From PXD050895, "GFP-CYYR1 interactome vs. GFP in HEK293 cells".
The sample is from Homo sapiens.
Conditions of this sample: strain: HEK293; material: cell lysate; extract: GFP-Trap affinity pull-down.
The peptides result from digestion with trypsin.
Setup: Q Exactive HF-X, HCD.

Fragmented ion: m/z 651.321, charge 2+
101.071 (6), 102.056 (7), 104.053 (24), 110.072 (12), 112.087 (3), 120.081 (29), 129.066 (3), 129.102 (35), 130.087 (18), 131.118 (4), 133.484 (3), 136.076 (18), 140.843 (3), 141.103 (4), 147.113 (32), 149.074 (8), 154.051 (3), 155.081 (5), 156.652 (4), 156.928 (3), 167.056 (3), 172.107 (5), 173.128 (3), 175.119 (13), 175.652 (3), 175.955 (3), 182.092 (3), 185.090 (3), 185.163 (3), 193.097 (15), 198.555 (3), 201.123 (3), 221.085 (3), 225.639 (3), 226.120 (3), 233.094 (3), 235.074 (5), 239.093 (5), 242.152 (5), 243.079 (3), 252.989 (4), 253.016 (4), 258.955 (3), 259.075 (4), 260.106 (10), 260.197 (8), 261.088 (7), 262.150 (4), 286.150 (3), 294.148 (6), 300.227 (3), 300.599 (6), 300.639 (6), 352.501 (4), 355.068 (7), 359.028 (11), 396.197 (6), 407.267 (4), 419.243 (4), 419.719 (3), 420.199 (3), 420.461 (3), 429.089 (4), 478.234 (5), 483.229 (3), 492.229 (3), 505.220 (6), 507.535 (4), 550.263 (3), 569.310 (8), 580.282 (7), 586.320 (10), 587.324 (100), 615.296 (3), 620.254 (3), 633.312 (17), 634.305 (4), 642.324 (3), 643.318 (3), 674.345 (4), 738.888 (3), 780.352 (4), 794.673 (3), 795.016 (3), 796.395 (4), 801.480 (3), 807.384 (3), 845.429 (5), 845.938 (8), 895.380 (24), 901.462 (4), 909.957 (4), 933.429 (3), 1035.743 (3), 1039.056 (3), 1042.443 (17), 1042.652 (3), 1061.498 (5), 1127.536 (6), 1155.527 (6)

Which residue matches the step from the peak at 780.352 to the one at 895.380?
The observed gap, 115.028, agrees with the residue mass of aspartate (D), 115.027.

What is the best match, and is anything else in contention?
RETYTEDFIK [99%]

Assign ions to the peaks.
147.113: y1 | 260.197: y2 | 407.267: y3 | 286.150: b2 | 550.263: b4 | 780.352: b6 | 895.380: b7 | 1042.443: b8 | 1155.527: b9 | 129.102: y1-H2O | 130.087: y1-NH3 | 634.305: y5-NH3 | 1127.536: y9-H2O | 642.324: precursor-H2O(2+) | 102.056: immonium E | 112.087: immonium R-NH3 | 120.081: immonium F | 136.076: immonium Y